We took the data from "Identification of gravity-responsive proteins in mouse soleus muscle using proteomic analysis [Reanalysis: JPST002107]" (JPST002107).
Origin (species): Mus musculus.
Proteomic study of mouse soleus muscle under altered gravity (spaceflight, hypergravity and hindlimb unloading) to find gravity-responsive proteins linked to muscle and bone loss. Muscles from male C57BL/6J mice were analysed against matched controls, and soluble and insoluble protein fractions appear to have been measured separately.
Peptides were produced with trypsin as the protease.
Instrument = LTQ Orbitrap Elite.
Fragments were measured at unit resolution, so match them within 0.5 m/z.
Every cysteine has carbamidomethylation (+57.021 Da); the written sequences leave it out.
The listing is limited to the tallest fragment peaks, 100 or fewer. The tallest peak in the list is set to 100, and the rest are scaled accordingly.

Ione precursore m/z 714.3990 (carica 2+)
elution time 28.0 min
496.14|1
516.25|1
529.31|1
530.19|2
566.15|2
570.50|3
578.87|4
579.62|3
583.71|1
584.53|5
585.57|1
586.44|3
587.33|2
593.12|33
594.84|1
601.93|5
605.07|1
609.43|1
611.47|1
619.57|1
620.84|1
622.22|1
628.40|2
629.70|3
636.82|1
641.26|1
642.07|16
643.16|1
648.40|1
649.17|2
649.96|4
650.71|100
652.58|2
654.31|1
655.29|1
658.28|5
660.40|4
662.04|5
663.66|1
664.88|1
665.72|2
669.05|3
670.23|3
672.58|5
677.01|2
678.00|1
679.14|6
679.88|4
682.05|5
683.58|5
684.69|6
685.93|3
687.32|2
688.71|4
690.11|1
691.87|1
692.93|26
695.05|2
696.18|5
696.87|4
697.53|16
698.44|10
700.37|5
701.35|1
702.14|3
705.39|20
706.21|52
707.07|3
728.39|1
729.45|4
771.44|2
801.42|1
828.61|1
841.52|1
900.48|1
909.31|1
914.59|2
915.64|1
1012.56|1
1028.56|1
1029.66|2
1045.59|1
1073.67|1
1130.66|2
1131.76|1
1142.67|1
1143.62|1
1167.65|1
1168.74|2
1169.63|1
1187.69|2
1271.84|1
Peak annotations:
b7: 700.37
b11++: 593.12
precursor-H2O++: 705.39
precursor-NH3++: 706.21
b7 iso1: 701.35
Rank 1: RGCGGVITLNRPK
Probability: 99%
Formula: C59H106N22O17S | Theoretical neutral mass: 1426.7827 Da | Share of listed intensity explained: 24% | Bond coverage: 2 of 12 | From protein: 3-hydroxyisobutyryl-CoA hydrolase, mitochondrial (Hibch, Q8QZS1) | Location: 42-54 | Organism: Mus musculus | Neutral mass: 1426.783 Da